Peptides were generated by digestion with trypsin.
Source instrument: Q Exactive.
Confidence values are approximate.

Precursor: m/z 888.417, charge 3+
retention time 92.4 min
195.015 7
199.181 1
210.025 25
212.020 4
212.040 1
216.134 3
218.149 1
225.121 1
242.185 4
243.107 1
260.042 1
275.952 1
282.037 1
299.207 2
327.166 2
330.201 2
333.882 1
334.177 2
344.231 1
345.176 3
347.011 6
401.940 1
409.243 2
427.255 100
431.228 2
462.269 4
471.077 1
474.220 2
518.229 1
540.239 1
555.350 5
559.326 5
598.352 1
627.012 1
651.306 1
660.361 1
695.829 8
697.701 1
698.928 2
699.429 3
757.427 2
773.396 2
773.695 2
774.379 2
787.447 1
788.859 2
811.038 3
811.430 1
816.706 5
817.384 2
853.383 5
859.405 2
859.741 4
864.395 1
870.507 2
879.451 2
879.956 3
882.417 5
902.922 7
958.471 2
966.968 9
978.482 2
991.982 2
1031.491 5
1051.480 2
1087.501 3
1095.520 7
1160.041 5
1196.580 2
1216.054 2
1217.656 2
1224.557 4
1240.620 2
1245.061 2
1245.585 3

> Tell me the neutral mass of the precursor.
2662.229 Da, the result of (m/z minus 1.00728) times 3.

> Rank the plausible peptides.
SKEEQEKVEADMIQQREEWDR
Reliability: high, 99%

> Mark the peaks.
b2 216.134 | b3-H2O 327.166 | b3 345.176 | b4 474.220 | y10++ 695.829 | y18+++ 773.695 | y12++ 788.859 | y19+++ 816.706 | y13++ 853.383 | b7 859.405 | prec-H2O+++ 882.417 | y14++ 902.922 | b8 958.471 | y15++ 966.968 | y16++ 1031.491 | y17++ 1095.520 | y18++ 1160.041 | y19-NH3++ 1216.054 | y19++ 1224.557 | b20++ 1245.061